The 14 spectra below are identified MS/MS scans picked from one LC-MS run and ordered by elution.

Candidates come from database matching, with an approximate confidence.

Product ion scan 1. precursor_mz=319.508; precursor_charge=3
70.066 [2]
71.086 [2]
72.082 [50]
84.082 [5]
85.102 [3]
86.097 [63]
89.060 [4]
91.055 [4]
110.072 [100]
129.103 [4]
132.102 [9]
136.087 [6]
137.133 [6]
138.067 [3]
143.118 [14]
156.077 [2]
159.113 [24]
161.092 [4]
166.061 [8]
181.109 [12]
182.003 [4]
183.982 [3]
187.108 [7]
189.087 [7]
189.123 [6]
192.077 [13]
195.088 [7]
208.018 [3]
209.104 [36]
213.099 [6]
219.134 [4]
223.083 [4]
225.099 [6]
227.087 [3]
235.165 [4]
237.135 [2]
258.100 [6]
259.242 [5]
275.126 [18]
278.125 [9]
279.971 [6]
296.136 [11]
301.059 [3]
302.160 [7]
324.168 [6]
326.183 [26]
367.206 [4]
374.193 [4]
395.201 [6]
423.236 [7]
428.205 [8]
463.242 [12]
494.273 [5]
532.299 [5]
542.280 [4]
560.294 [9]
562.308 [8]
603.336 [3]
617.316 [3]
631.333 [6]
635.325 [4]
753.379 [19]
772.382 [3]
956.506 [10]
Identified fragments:
72.082,V immonium
86.097,L/I immonium
110.072,H immonium
132.102,y1
159.113,int. SV-CO
181.109,a2
187.108,int. SV
189.123,y2
195.088,int. HG
209.104,b2
225.099,int. HS
237.135,int. VH
275.126,int. HH
278.125,b3-H2O
296.136,b3
324.168,int. HSV
326.183,y3
367.206,a4
374.193,int. VHH
395.201,b4
423.236,int. HSVV
463.242,y4
494.273,b5
562.308,y5
603.336,a6
631.333,b6
956.506,precursor
Match: AHSVVHHGI
Confidence: confident
Mods: none

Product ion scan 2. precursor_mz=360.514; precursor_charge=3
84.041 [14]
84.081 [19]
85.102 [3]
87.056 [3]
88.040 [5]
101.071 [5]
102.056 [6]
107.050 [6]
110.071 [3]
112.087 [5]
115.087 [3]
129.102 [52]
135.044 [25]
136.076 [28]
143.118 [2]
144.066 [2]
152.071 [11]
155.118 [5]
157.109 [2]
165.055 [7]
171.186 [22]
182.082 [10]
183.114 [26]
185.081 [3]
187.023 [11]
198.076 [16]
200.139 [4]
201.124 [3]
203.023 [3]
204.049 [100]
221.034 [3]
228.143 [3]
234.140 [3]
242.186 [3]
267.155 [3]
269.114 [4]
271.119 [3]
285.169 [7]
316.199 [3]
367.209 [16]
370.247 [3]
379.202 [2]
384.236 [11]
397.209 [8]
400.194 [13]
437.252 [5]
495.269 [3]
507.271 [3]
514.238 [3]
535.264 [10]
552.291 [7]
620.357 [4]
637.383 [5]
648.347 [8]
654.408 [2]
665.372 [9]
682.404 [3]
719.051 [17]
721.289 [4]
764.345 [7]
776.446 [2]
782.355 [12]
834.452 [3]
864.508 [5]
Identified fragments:
87.056,N immonium
88.040,D immonium
102.056,E immonium
112.087,R-NH3 immonium
136.076,Y immonium
182.082,y1
228.143,b2
267.155,b3-H2O
285.169,b3
400.194,b4
437.252,y3
514.238,b5
782.355,b7-NH3
Match: RAGDNERVY
Confidence: fairly confident
Mods: none

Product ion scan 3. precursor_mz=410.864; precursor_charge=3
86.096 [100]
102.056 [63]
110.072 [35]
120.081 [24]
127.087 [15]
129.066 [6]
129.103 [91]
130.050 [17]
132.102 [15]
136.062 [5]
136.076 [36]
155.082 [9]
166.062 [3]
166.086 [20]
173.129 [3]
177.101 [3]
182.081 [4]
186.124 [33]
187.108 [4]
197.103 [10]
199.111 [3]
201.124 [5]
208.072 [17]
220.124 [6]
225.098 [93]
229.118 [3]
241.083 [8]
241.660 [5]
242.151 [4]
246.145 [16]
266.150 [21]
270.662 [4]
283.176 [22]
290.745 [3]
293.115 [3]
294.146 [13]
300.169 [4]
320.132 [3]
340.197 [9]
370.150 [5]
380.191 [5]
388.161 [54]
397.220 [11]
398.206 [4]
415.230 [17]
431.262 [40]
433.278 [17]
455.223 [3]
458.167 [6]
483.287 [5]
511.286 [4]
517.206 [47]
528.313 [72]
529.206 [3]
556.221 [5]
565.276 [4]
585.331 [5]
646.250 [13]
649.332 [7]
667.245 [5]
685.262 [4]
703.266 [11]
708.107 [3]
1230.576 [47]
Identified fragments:
86.096,L/I immonium
102.056,E immonium
110.072,H immonium
127.087,int. GP-CO
132.102,y1
136.076,Y immonium
155.082,int. GP
186.124,int. GK
197.103,a2
225.098,b2
229.118,y2-NH3
246.145,y2
283.176,int. PGK
293.115,int. YE
300.169,int. GKN
340.197,int. GPGK
370.150,b3-H2O
388.161,b3
397.220,int. PGKN
431.262,y4
511.286,y5-NH3
517.206,b4
528.313,y5
585.331,y6
646.250,b5
685.262,b6-H2O
703.266,b6
1230.576,precursor
Match: SHYEEGPGKNL
Confidence: confident
Mods: none

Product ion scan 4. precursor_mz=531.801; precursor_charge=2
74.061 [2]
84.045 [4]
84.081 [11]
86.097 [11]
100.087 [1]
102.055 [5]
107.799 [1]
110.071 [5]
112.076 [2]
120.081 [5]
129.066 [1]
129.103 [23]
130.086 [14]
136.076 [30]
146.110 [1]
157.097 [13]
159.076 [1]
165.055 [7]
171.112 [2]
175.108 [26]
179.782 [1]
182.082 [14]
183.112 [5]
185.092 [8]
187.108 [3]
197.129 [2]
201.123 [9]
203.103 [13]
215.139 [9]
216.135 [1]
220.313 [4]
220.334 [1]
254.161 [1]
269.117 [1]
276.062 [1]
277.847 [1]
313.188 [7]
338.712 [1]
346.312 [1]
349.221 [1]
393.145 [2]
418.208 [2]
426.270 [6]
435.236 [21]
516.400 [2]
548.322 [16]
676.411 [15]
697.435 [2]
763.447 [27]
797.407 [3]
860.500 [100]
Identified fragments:
74.061,a1
84.081,K-NH3 immonium
86.097,L/I immonium
136.076,Y immonium
175.108,a2
182.082,y1
185.092,b2-H2O
203.103,b2
216.135,int. SK
254.161,int. PR
313.188,int. PSK
338.712,y5²⁺
418.208,y3-NH3
426.270,int. PSKI
435.236,y3
548.322,y4
676.411,y5
763.447,y6
860.500,y7
Match: TTPSKIPRY
Confidence: confident
Mods: none

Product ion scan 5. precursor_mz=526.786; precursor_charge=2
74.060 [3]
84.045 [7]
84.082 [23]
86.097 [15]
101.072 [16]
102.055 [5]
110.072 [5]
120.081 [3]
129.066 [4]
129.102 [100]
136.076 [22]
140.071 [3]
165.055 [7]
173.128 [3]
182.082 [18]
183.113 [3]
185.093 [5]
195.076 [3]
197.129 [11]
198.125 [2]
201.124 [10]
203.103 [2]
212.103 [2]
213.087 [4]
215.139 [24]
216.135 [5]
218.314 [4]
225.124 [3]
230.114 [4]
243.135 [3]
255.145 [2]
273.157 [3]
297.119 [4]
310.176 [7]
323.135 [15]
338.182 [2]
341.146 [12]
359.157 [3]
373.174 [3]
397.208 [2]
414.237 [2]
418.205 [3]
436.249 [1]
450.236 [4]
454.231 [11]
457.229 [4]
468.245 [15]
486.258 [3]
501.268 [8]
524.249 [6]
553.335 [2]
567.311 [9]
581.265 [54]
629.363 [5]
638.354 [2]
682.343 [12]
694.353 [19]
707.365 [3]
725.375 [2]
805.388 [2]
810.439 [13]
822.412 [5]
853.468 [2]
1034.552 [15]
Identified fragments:
84.045,E-H2O immonium
84.082,K-NH3 immonium
86.097,L/I immonium
102.055,a1
136.076,Y immonium
182.082,y1
215.139,a2
225.124,b2-H2O
243.135,b2
255.145,int. GSK-H2O
273.157,int. GSK
310.176,y2
373.174,int. DIGS
397.208,y3
414.237,int. KDIG
436.249,b8²⁺
454.231,y4
468.245,b4-H2O
486.258,b4
567.311,y5
638.354,b6-H2O
682.343,y6
810.439,y7
Match: EIKDIGSKY
Confidence: confident
Mods: none

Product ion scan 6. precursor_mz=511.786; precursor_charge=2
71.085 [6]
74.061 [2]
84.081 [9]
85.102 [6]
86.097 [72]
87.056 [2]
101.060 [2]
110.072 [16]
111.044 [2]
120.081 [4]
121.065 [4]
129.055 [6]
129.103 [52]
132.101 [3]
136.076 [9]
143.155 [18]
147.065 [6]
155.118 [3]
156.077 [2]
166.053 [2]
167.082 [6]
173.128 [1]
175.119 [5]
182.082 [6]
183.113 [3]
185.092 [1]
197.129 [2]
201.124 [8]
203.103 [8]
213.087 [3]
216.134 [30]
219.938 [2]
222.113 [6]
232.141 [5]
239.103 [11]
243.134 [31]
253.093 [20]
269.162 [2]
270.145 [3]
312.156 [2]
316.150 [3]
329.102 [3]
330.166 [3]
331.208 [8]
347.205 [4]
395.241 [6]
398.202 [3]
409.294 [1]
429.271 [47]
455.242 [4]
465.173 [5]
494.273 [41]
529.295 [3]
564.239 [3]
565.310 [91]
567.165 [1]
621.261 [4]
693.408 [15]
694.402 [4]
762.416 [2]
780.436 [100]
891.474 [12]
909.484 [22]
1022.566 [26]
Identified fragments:
84.081,K-NH3 immonium
86.097,L/I immonium
136.076,Y immonium
175.119,y1
216.134,int. SK
232.141,y2
243.134,b2
312.156,b3-H2O
330.166,b3
331.208,y3
347.205,y6²⁺
455.242,y8²⁺
494.273,y4
529.295,b5
565.310,y5
693.408,y6
780.436,y7
891.474,y8-H2O
909.484,y8
1022.566,precursor
Match: IESKAYVGR
Confidence: confident
Mods: none

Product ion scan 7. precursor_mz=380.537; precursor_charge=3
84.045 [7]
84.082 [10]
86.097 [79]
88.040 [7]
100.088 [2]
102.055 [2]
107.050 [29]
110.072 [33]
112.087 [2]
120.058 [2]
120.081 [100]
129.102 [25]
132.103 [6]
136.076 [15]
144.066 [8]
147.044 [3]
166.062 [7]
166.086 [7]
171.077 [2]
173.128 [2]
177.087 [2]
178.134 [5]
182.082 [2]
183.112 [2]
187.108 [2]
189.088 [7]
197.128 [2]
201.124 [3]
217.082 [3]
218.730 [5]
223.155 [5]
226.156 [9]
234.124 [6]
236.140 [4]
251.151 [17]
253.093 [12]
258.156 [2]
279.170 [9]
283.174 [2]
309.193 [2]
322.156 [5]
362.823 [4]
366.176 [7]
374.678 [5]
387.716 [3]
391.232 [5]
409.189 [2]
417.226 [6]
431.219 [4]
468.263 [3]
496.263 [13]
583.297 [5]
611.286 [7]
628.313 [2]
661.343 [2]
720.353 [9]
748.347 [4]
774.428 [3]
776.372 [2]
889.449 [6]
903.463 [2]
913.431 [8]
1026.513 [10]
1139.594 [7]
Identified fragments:
86.097,L/I immonium
88.040,D immonium
110.072,H immonium
112.087,R-NH3 immonium
120.081,F immonium
132.103,y1
189.088,int. DT-CO
217.082,int. DT
223.155,a2
251.151,b2
253.093,int. HD
258.156,int. TR
279.170,y2
366.176,b3
387.716,y6²⁺
431.219,b7²⁺
496.263,int. TRTH
774.428,y6
889.449,y7
1026.513,y8
1139.594,precursor
Match: LHDTRTHFL
Confidence: fairly confident
Mods: none

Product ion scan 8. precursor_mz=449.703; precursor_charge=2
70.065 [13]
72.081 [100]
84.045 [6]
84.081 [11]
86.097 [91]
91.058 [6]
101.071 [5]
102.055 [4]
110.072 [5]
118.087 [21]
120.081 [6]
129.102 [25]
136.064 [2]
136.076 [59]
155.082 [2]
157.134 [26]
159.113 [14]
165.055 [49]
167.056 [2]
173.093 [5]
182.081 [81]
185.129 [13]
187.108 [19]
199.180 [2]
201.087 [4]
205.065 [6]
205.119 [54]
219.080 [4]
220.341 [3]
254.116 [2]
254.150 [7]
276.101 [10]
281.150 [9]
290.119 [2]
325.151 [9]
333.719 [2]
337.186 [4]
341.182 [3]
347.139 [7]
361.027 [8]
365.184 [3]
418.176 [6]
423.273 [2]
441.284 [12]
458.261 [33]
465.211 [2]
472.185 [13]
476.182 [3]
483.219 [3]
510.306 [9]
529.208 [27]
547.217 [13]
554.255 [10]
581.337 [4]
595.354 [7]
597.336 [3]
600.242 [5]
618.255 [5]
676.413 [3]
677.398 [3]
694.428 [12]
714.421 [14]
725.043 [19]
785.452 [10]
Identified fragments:
72.081,V immonium
84.045,E-H2O immonium
102.055,a1
136.076,Y immonium
173.093,a2
182.081,y1
201.087,b2
254.116,b3-H2O
276.101,int. AM[Oxidation]G
281.150,y2
290.119,int. AAM[Oxidation]
325.151,b4-H2O
347.139,int. AAM[Oxidation]G
472.185,b5-H2O
483.219,b6-CH4SO
529.208,b6-H2O
547.217,b6
554.255,b7-CH4SO
600.242,b7-H2O
618.255,b7
Match: EAAAM[Oxidation]GAVY
Confidence: confident
Mods: oxidation on M5
Probable second peptide in the scan: LAKQPGVSV (2+, m/z 449.77): y1 118.087, b2 185.129, y2 205.119, b4 441.284, y5 458.261, b6 595.354, b7 694.428, y8 785.452

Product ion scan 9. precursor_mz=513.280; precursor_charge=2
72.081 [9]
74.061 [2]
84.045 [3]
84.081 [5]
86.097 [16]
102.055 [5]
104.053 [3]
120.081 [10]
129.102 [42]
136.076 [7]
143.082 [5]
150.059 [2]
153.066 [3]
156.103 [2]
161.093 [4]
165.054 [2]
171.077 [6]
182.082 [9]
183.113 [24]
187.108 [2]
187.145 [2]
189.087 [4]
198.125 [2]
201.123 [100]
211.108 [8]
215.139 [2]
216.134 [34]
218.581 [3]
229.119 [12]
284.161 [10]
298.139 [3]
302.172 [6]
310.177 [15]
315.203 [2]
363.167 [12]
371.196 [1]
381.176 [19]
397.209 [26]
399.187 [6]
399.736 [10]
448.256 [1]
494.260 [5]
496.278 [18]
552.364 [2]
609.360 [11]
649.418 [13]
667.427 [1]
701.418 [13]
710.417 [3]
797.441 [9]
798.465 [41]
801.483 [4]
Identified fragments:
72.081,V immonium
74.061,T immonium
84.045,E-H2O immonium
84.081,K-NH3 immonium
86.097,L/I immonium
102.055,a1
136.076,Y immonium
161.093,int. ST-CO
171.077,int. ST-H2O
182.082,y1
187.108,int. VS
187.145,int. TL-CO
189.087,int. ST
198.125,int. SK-H2O
201.123,a2
211.108,b2-H2O
215.139,int. TL
216.134,int. SK
229.119,b2
284.161,int. STL-H2O
298.139,b3-H2O
302.172,int. STL
310.177,y2
315.203,int. VSK
397.209,y3
399.187,b4-H2O
496.278,y4
609.360,y5
710.417,y6
797.441,y7
Match: EVSTLVSKY
Confidence: confident
Mods: none

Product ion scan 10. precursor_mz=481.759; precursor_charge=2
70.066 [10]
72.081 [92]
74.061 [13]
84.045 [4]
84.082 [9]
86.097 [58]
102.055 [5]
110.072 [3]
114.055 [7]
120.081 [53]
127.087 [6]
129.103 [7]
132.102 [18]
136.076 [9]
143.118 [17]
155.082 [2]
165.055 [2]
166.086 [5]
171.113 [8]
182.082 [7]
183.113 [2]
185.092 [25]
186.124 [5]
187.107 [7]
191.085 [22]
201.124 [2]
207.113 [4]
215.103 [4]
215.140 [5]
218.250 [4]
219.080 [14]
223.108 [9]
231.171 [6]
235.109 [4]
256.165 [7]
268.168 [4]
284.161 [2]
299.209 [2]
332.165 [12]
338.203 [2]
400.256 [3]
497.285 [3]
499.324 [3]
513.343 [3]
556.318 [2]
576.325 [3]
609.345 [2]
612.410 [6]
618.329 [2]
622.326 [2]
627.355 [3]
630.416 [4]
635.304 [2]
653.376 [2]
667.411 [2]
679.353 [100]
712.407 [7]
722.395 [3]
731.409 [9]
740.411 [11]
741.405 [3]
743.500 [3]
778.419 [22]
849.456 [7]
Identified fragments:
72.081,V immonium
114.055,b1
120.081,F immonium
143.118,int. AV-CO
171.113,int. AV
185.092,b2
207.113,int. SF-CO
223.108,y2
235.109,int. SF
256.165,a3
284.161,b3
497.285,b5
622.326,y6
653.376,b7
679.353,y7
712.407,a8
722.395,b8-H2O
740.411,b8
778.419,y8
849.456,y9
Match: [Acetyl]-AAVGRVGSFG
Confidence: confident
Mods: acetylation on the N-terminus

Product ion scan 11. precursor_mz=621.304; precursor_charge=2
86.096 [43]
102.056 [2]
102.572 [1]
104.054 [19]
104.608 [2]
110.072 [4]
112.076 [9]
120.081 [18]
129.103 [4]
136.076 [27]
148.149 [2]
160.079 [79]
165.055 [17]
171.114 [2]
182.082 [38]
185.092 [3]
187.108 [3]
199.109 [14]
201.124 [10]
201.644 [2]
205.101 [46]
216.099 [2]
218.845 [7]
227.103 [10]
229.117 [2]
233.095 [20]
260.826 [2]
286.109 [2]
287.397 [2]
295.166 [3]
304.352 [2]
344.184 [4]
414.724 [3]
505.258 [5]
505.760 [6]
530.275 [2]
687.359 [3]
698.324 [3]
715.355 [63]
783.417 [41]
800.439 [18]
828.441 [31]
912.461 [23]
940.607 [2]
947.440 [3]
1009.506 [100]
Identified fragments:
86.096,L/I immonium
102.056,E immonium
104.054,M immonium
120.081,F immonium
136.076,Y immonium
171.114,int. TP-CO
182.082,y1
199.109,int. TP
205.101,a2
227.103,int. PE
233.095,b2
295.166,y2
505.258,y8²⁺
530.275,int. PEFR
715.355,int. PEFRNA
783.417,y6
912.461,y7
947.440,b8
1009.506,y8
Match: MTPEFRNALY
Confidence: confident
Mods: none

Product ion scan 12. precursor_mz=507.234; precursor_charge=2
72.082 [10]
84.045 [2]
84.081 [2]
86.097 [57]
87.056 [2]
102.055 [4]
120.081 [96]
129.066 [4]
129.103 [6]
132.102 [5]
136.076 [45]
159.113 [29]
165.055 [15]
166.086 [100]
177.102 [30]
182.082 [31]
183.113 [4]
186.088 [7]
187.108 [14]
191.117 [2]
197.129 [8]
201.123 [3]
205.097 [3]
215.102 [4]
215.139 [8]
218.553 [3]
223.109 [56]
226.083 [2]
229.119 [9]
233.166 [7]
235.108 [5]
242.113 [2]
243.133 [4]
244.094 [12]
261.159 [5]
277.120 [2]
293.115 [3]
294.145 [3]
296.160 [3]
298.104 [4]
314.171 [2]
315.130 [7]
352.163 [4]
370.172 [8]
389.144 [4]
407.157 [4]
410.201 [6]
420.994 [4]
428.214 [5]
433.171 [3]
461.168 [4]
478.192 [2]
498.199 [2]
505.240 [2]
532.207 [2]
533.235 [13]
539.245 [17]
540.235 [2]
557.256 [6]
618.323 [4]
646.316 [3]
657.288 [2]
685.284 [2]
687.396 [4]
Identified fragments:
84.045,E-H2O immonium
86.097,L/I immonium
87.056,N immonium
102.055,a1
120.081,F immonium
129.066,int. AG
136.076,Y immonium
166.086,y1
186.088,int. AN
205.097,y2-H2O
215.139,a2
223.109,y2
226.083,int. NE-H2O
235.108,int. YA
243.133,b2
244.094,int. NE
293.115,int. EY
294.145,y3
296.160,b3-H2O
314.171,b3
315.130,int. ANE
389.144,int. NEY-H2O
407.157,int. NEY
410.201,b4-H2O
428.214,b4
478.192,int. ANEY
539.245,b5-H2O
540.235,b5-NH3
557.256,b5
Match: ELANEYAGF
Confidence: confident
Mods: none

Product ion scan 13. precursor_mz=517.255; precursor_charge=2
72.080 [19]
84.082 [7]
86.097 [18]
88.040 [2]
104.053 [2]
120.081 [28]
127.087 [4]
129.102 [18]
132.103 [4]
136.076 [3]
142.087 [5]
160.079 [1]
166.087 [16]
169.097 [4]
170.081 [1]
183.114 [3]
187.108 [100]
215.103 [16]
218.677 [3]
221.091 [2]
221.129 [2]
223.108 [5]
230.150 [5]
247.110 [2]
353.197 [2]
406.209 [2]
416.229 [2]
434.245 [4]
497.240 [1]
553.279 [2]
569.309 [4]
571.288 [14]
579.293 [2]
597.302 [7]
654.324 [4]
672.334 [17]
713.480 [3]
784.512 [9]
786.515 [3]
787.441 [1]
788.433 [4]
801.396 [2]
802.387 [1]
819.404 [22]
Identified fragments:
72.080,V immonium
84.082,K-NH3 immonium
88.040,a1
120.081,F immonium
136.076,Y immonium
166.087,y1
187.108,a2
215.103,b2
221.091,int. GY
223.108,y2
230.150,int. TK
406.209,int. KGYG
571.288,y5
654.324,y6-H2O
672.334,y6
801.396,y7-H2O
819.404,y7
Match: DVFTKGYGF
Confidence: confident
Mods: none

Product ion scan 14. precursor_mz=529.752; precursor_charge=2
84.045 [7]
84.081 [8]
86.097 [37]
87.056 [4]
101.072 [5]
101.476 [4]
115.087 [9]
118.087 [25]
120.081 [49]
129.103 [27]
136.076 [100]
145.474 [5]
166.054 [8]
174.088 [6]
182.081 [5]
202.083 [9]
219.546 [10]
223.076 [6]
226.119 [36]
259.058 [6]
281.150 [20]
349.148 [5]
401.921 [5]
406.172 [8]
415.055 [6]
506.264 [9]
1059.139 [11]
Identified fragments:
84.045,Q-NH3 immonium
87.056,a1
101.072,Q immonium
118.087,y1
120.081,F immonium
136.076,Y immonium
174.088,a2
202.083,b2
226.119,int. PQ
281.150,y2
349.148,b3
406.172,b4
506.264,y4
Match: NSFGFPQYV
Confidence: confident
Mods: none

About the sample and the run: The origin of the sample is Homo sapiens. Experimental condition: extract: MHC class I immunoprecipitated peptides. Enzyme field: none; sample not digested. The spectra were recorded on orbitrap.